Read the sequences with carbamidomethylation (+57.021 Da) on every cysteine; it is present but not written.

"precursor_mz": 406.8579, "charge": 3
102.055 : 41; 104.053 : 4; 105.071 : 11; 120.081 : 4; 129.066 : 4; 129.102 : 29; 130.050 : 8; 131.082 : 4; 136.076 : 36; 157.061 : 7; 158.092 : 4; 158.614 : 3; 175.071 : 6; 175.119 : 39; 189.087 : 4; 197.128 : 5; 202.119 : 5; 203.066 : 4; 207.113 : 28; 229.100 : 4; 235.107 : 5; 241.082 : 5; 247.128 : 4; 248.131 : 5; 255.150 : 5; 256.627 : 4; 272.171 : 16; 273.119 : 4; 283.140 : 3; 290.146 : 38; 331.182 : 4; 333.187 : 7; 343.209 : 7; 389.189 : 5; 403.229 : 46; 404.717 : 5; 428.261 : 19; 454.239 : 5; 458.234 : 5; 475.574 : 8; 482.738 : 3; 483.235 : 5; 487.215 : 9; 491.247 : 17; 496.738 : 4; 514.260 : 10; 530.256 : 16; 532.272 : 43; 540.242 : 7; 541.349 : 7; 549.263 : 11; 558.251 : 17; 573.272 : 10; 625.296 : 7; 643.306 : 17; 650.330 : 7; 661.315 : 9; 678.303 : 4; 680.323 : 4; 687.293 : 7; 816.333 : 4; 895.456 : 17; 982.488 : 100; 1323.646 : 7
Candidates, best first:
1. DGKEGAEEIDR: 0.99
Share of listed intensity explained: 41% | Bonds covered: 6 of 10 | Source protein: Pre-mRNA-splicing factor 38B (PRPF38B, Q5VTL8) | Precursor neutral mass: 1217.552 Da | Residues whose order the peaks leave open: D1-G5
Annotated peaks:
* 175.119 = y1
* 290.146 = y2
* 403.229 = y3
* 202.119 = y3^2+
* 532.272 = y4
* 661.315 = y5
* 487.215 = b5
* 558.251 = b6
* 687.293 = b7
* 816.333 = b8
* 158.092 = y1-NH3
* 273.119 = y2-NH3
* 514.260 = y4-H2O
* 643.306 = y5-H2O
* 283.140 = b3-H2O
* 235.107 = b5-H2O^2+
* 540.242 = b6-H2O
* 530.256 = a6
* 102.055 = Imm-E

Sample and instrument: The origin of the sample is Homo sapiens. Sample conditions: strain: HCT116; material: cells; treatment: DSP crosslinking; extract: immunoprecipitation, on-bead tryptic digest. Enzyme used for proteolysis: trypsin. Which instrument? Q Exactive Plus. Note that fragments of known charge are reported as if singly charged.